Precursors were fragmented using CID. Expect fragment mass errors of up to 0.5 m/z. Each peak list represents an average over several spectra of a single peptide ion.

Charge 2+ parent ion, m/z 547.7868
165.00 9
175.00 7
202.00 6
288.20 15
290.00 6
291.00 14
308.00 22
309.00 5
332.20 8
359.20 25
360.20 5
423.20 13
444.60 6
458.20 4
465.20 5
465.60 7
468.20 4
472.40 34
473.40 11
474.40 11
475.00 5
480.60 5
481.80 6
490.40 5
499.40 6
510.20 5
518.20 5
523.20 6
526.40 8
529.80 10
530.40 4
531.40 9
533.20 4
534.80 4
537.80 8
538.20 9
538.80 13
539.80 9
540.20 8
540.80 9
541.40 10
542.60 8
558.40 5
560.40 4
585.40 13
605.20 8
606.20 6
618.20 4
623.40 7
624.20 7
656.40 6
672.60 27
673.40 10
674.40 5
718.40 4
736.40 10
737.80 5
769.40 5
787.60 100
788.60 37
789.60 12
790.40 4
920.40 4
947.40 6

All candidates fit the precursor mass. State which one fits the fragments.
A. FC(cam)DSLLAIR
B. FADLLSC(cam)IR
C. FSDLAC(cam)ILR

A. Matched b and y fragment ions: 15 for A, 7 for B and 5 for C.

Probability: 99%
Fragment annotation: {"y7": 787.60, "y7 M+1": 788.60, "y4": 472.40, "y6": 672.60, "y3": 359.20, "b2": 308.00, "y2": 288.20, "p-H2O 2+": 538.80, "b3": 423.20, "y5": 585.40, "y8 2+": 474.40, "y4 M+1": 473.40, "y6 M+1": 673.40, "b6": 736.40, "b5-H2O": 605.20, "b5": 623.40, "y1": 175.00, "y3 M+1": 360.20, "b4": 510.20, "b8": 920.40, "b6-H2O": 718.40}